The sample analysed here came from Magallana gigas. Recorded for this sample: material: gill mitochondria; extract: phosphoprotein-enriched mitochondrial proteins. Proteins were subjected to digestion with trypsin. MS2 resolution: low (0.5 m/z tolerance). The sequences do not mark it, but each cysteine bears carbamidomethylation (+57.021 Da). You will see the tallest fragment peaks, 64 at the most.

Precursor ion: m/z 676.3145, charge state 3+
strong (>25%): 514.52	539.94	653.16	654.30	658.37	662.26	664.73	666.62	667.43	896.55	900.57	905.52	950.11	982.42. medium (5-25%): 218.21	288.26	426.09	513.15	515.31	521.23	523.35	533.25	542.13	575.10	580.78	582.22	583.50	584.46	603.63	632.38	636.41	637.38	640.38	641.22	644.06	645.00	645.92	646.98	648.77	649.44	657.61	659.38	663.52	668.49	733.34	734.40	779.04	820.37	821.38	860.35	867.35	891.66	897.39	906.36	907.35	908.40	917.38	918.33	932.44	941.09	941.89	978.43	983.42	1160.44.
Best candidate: KVNEAEPVDQGSDHSSEAK
Probability: 99%
Mass error: -1.1 ppm; Matched intensity: 44%; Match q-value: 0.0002
Peak labels: 218.21 [y2]; 521.23 [y5]; 523.35 [y10^2]; 542.13 [b5]; 580.78 [y11^2]; 641.22 [y6-NH3]; 654.30 [b6-NH3]; 658.37 [y6]; 659.38 [y6 M+1]; 779.04 [y15^2]; 860.35 [y8]; 867.35 [b8]; 896.55 [b17-H2O^2]; 900.57 [y17^2]; 905.52 [b17^2]; 917.38 [y9]; 918.33 [y9 M+1]; 941.09 [b18^2 or y18-H2O^2]; 950.11 [y18^2]; 982.42 [b9]; 983.42 [b9 M+1]; 1160.44 [y11]